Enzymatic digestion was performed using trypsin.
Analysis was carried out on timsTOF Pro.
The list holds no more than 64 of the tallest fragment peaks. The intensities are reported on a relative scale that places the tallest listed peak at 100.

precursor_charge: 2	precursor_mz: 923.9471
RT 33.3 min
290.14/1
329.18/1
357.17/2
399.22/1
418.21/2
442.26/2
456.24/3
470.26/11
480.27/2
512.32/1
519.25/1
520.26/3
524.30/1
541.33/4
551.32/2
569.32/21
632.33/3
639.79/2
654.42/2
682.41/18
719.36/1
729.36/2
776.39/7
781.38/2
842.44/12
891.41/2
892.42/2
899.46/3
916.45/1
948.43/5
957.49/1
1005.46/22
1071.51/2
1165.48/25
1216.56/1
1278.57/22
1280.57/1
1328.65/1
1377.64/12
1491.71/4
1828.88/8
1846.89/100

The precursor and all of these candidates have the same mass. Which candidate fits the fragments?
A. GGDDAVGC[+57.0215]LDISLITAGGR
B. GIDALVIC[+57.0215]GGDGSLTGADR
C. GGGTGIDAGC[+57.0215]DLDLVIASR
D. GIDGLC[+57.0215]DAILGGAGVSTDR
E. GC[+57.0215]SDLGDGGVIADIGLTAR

(B)

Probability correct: 99%
Fragment matches:
- 290.14: y_2
- 418.21: y_4
- 519.25: y_5
- 632.33: y_6
- 719.36: y_7
- 776.39: y_8
- 891.41: y_9
- 948.43: y_10
- 1005.46: y_11
- 1165.48: y_12
- 1278.57: y_13
- 639.79: y_13^2+
- 1377.64: y_14
- 781.38: y_16^2+
- 357.17: b_4
- 470.26: b_5
- 569.32: b_6
- 682.41: b_7
- 842.44: b_8
- 899.46: b_9
- 1071.51: b_11
- 1328.65: b_14
- 551.32: b_6-H2O
- 541.33: a_6
- 1846.89: precursor
- 399.22: int. DALV